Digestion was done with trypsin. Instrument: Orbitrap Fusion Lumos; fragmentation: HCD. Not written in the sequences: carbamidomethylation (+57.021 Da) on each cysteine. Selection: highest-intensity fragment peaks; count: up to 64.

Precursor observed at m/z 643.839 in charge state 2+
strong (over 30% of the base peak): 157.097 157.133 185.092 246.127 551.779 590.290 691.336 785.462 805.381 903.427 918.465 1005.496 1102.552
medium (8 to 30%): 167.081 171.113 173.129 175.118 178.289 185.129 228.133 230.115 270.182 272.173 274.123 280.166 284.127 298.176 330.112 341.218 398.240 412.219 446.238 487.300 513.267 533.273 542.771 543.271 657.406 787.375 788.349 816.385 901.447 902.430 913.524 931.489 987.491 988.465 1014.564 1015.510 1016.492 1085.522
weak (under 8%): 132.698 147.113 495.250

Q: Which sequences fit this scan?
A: {"ALPSLNTGSSSPR": "high"}

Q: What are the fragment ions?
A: {"y1+": 175.118, "y2+": 272.173, "y4+": 446.238, "y5+": 533.273, "y6+": 590.290, "y7+": 691.336, "y8+": 805.381, "y9+": 918.465, "y10+": 1005.496, "y11+": 1102.552, "y11++": 551.779, "b2+": 185.129, "b11+": 1015.510, "y8-H2O+": 787.375, "y8-NH3+": 788.349, "y9-NH3+": 901.447, "y10-H2O+": 987.491, "y10-NH3+": 988.465, "y11-NH3+": 1085.522, "y11-H2O++": 542.771, "y11-NH3++": 543.271, "a2+": 157.133, "internal PS-CO": 157.097, "internal PS-H2O": 167.081, "internal PS": 185.092, "internal LN": 228.133, "internal LPS-H2O": 280.166, "internal LPS": 298.176, "internal PSLN": 412.219, "internal PSLNT": 513.267}

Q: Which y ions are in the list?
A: y1, y2, y4, y5, y6, y7, y8, y9, y10 and y11.

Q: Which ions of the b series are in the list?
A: b2 and b11.

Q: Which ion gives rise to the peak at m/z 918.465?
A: Ion: y9+. m/z: 918.465. Corresponds to the last 9 residues (LNTGSSSPR), charge 1+.

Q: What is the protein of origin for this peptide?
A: TRAF-type zinc finger domain-containing protein 1 (TRAFD1, O14545), residues 317 to 329.